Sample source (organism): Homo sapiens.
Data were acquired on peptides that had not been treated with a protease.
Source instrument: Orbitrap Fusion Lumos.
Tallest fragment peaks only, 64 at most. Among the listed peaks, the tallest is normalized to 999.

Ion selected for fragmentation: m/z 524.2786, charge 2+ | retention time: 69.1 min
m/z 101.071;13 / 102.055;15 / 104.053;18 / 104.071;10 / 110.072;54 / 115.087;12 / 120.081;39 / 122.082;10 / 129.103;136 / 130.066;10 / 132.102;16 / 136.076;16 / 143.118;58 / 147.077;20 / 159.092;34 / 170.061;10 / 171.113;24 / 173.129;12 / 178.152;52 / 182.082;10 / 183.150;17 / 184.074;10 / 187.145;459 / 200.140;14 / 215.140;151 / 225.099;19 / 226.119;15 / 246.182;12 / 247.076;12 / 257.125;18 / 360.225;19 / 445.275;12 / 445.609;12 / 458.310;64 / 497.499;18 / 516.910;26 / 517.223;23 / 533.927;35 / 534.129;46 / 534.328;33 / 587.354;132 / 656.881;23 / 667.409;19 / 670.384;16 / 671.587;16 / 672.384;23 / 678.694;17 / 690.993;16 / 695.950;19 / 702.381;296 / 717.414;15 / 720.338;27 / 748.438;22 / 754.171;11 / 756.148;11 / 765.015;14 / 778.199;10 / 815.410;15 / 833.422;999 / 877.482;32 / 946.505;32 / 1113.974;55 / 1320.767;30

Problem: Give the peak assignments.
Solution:
| m/z | ion |
|---|---|
| 102.055 | imm(E) |
| 104.053 | imm(M) |
| 132.102 | y1 |
| 143.118 | int. GL-CO |
| 171.113 | int. GL |
| 187.145 | a2 |
| 215.140 | b2 |
| 247.076 | int. MD |
| 458.310 | y4 |
| 587.354 | y5 |
| 702.381 | y6 |
| 815.410 | y7-H2O |
| 833.422 | y7 |
| 946.505 | y8 |

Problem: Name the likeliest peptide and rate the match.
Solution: TLMDEGLRL
Confidence: 99%
Alternative assignments: -

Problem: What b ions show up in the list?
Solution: b2.

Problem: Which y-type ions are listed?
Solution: y1, y4, y5, y6, y7 and y8.

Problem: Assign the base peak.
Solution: m/z 833.422: y7, the last 7 residues (MDEGLRL), charge 1+.